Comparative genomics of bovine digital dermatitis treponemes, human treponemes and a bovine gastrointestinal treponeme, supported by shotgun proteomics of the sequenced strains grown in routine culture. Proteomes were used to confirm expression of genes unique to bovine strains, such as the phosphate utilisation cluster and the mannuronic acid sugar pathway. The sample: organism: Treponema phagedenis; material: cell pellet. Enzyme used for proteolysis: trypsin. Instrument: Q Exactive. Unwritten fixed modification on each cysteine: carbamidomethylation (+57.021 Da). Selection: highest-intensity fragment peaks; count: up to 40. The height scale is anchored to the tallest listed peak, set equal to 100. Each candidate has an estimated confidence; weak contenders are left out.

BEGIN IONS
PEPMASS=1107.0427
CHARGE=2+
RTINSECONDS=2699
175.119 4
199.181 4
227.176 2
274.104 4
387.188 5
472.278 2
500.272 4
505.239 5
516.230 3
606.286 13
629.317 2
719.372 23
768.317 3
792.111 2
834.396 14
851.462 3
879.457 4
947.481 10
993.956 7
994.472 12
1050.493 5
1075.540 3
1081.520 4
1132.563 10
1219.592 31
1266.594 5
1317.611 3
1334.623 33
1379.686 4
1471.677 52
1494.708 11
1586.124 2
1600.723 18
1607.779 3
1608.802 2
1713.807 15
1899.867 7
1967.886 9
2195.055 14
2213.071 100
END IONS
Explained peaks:
175.119	y1
505.239	y4
606.286	y5
719.372	y6
834.396	y7
947.481	y8
1075.540	y9
1132.563	y10
1219.592	y11
1334.623	y12
1471.677	y13
1600.723	y14
1713.807	y15
1899.867	y17
993.956	y18^2
1050.493	y19^2
227.176	b2
500.272	b5
879.457	b8
1081.520	b10
1266.594	b12
1379.686	b13
1494.708	b14
1607.779	b15
199.181	a2
472.278	a5
851.462	a8
2213.071	precursor
274.104	internal SGE
387.188	internal LSGE
Putative peptide: ILSGELEHDSGQIDITSNER (99%)
Modifications: none; Molecular formula: C91H149N27O37; Theoretical neutral mass: 2212.0608 Da; Bond coverage: 16 of 19; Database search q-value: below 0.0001; Observed mass: 2212.071 Da; Stretches of unproven order: G4-E5, S17-E19